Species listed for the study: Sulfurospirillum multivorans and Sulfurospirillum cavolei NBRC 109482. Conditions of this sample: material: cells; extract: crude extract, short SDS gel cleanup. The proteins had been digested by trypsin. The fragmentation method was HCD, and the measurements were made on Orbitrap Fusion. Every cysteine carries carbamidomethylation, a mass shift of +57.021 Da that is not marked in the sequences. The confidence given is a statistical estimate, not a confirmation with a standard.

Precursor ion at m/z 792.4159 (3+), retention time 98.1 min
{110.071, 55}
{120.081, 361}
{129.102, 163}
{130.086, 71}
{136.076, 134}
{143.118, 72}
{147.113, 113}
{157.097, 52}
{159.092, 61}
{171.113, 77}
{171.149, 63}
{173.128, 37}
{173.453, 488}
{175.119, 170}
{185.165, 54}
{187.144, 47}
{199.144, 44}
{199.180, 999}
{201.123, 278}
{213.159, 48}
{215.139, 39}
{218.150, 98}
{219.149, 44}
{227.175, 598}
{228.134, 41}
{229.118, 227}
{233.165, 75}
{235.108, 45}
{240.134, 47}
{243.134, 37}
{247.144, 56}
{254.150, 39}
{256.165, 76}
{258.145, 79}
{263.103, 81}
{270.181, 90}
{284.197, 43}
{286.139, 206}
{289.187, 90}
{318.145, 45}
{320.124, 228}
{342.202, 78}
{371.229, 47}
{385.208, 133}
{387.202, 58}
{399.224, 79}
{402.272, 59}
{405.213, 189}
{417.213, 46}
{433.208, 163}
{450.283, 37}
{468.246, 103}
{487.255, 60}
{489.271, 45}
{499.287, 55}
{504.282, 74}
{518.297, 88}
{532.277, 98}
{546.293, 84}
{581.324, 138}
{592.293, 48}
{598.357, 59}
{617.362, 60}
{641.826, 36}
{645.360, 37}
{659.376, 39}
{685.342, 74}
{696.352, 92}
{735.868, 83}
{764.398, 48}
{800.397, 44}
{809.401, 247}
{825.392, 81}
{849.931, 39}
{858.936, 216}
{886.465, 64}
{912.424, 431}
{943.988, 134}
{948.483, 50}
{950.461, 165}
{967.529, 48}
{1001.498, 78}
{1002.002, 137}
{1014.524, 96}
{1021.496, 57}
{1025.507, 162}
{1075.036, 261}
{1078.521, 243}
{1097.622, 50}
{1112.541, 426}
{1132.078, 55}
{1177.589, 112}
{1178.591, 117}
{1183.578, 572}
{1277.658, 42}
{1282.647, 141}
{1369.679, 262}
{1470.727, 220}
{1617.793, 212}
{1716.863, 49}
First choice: ILFDGLVFTSVASISEDMFKR
ID confidence: 99%
Could also be: none
Share of listed intensity explained: 66% | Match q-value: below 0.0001 | From protein: Aspartate aminotransferase (aspC, A0AA86ALJ5) | Position in protein: 193-213 | Measured neutral mass: 2374.226 Da | Order not fixed by the main ion series: F19-K20
Peak identities: 120.081 immonium F; 143.118 int. GL-CO; 171.113 int. GL; 173.128 int. SI-CO; 175.119 y(1); 185.165 int. LV-CO; 199.180 a(2); 201.123 int. SI; 213.159 int. LV; 219.149 int. VF-CO; 227.175 b(2); 235.108 int. FD-CO; 240.134 int. SVA-H2O; 247.144 int. VF; 258.145 int. SVA; 263.103 int. FD; 270.181 int. GLV; 286.139 int. DGL; 320.124 int. FDG; 371.229 int. VASI; 385.208 int. DGLV; 433.208 int. LFDG; 450.283 y(3); 489.271 b(4); 518.297 a(5); 546.293 b(5); 581.324 y(4); 592.293 y(10)++; 641.826 y(11)++; 659.376 b(6); 685.342 y(12)++; 696.352 y(5); 735.868 y(13)++; 800.397 y(14)-H2O++; 809.401 y(14)++; 825.392 y(6); 849.931 y(15)-H2O++; 858.936 y(15)++; 912.424 y(7); 943.988 y(17)++; 1001.498 y(18)++; 1002.002 y(18)++ iso1; 1025.507 y(8); 1075.036 y(19)++; 1112.541 y(9); 1183.578 y(10); 1282.647 y(11); 1369.679 y(12); 1470.727 y(13); 1617.793 y(14); 1716.863 y(15)
Another precursor seems to contribute: DLLGSIGGLSALVVGAGEM(+15.99)SQLAAK/3 at m/z 791.76, with 147.113 y(1); 218.150 y(2); 229.118 b(2); 289.187 y(3); 342.202 b(3); 399.224 b(4); 402.272 y(4); 617.362 y(6); 764.398 y(7); 950.461 y(9); 1021.496 y(10); 1078.521 y(11); 1097.622 b(12); 1177.589 y(12)